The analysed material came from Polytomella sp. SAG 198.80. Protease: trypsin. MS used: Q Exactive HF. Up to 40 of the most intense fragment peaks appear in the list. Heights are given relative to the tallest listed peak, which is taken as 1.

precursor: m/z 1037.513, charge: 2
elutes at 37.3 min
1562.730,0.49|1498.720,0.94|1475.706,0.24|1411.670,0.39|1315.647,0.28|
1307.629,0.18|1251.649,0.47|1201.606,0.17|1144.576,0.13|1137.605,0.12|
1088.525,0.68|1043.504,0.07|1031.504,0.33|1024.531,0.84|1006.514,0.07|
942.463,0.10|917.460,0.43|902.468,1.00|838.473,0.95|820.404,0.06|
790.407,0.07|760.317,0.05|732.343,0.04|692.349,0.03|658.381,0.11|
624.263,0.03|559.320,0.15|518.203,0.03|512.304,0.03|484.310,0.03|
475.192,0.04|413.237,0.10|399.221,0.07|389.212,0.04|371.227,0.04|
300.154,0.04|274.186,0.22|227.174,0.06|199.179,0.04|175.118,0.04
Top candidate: ILADVSC[Carbamidomethyl]NLGEPM[Oxidation]VGIDVR
How sure: almost certain, 99%
PTMs: carbamidomethylation on C7 and oxidation on M13
Formula: C87H148N24O30S2
Share of listed intensity explained: 76%
From protein: pyridoxal 5'-phosphate synthase (glutamine hydrolyzing) (PPAR00522_LOCUS1067, A0A7S0UN04)
Precursor neutral mass: 2073.011 Da
Fragment annotation: 902.468 -> y8+, 838.473 -> y8-CH4SO+, 1498.720 -> b14-NH3+, 1024.531 -> y10-CH4SO+, 1088.525 -> y10+, 1562.730 -> y14+, 1031.504 -> y9+, 1315.647 -> y12+, 1475.706 -> y13+, 274.186 -> y2+, 1201.606 -> y11+, 559.320 -> y5+, 658.381 -> y6+, 413.237 -> b4+, 399.221 -> int LADV, 1043.504 -> b10+, 227.174 -> b2+, 199.179 -> a2+, 300.154 -> int LAD, 389.212 -> y3+, 175.118 -> y1+, 475.192 -> int SC[Carbamidomethyl]NL, 512.304 -> b5+, 484.310 -> a5+